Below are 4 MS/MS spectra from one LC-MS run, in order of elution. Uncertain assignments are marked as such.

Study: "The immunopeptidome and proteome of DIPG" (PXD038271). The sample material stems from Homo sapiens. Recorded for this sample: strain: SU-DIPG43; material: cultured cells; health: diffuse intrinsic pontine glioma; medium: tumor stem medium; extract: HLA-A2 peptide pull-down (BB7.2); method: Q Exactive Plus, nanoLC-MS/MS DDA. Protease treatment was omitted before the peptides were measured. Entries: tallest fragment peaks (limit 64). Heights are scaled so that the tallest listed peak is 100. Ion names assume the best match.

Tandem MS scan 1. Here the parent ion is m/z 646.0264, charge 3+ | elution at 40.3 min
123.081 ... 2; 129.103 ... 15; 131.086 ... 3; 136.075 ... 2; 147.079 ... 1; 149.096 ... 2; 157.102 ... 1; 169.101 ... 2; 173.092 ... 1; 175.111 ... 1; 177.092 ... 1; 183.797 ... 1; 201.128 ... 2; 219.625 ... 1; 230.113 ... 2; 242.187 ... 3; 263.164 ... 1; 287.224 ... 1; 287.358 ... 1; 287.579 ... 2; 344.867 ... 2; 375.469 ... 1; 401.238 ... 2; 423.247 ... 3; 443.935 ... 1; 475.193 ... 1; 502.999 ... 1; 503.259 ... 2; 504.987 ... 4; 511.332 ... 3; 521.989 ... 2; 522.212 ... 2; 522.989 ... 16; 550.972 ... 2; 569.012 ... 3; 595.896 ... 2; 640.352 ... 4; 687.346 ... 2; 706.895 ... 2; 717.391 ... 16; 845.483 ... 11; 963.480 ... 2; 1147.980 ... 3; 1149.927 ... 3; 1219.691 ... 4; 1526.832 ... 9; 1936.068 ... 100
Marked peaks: none
Call: none found

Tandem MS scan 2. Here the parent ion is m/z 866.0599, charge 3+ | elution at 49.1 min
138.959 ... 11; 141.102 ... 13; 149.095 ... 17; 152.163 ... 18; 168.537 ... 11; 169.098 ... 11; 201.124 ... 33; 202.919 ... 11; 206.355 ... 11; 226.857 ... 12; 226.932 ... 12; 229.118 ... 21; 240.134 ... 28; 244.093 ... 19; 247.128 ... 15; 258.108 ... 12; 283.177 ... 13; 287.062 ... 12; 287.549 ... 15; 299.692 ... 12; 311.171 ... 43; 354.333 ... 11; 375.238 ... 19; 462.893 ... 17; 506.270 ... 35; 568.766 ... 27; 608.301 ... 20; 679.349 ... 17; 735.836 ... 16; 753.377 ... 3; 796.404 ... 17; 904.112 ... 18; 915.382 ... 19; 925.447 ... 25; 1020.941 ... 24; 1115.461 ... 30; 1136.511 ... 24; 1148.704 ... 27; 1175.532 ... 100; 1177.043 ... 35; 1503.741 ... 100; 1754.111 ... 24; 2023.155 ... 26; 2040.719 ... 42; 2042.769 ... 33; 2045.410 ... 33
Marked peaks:
  247.128 y2 +LD
  169.098 b2 +PA
  240.134 b3 +A
  311.171 b4 +A
  608.301 b7 +PAE
  679.349 b8 +A
  1136.511 b12
  796.404 b16^2
  1175.532 b22^2
  229.118 y2-H2O
  141.102 a2
  283.177 a4
Call: PAAAPAEAEEQAVEARQEEEQDLD, probability 0.90

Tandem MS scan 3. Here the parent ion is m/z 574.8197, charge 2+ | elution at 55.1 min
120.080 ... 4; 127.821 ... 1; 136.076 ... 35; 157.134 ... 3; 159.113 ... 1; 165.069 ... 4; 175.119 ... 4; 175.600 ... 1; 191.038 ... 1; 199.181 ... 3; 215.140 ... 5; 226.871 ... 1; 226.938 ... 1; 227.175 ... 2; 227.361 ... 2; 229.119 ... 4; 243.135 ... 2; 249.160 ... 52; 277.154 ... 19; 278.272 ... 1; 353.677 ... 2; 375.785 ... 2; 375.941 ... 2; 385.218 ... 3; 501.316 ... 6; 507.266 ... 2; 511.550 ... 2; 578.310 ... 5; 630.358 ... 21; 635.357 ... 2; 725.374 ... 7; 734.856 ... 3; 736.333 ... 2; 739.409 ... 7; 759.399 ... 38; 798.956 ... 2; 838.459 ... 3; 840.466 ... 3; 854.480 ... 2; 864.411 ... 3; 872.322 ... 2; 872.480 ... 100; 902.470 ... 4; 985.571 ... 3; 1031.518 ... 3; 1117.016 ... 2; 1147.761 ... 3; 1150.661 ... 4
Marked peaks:
  175.119 y1 +R
  501.316 y4 +LNV
  630.358 y5 +E
  759.399 y6 +E
  872.480 y7 +I
  985.571 y8 +I
  277.154 b2 +YI
  854.480 y7-H2O
  249.160 a2
  199.181 int. II-CO
  215.140 int. IE-CO
  227.175 int. II
  243.135 int. IE
  136.076 immonium Y
Call: YIIEELNVR, probability 0.98

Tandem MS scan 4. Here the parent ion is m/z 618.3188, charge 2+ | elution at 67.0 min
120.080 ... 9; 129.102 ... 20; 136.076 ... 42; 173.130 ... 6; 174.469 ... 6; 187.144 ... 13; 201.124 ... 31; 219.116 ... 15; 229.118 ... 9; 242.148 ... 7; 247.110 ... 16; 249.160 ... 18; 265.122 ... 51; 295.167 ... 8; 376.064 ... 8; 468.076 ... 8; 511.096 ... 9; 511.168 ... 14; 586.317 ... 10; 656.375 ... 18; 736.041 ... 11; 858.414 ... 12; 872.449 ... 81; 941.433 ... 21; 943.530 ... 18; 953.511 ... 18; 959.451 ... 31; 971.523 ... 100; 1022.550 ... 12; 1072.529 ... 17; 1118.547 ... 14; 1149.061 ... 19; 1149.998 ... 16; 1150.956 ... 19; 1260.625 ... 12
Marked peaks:
  265.122 y2 +M[Oxidation]V
  656.375 b5
  872.449 b7 +SE
  971.523 b8 +V
  1118.547 b9 +M[Oxidation]
  201.124 y2-CH4SO
  247.110 y2-H2O
  953.511 b8-H2O
  586.317 parent-CH4SO^2
Call: KLWDISEVM[Oxidation]V, probability 0.90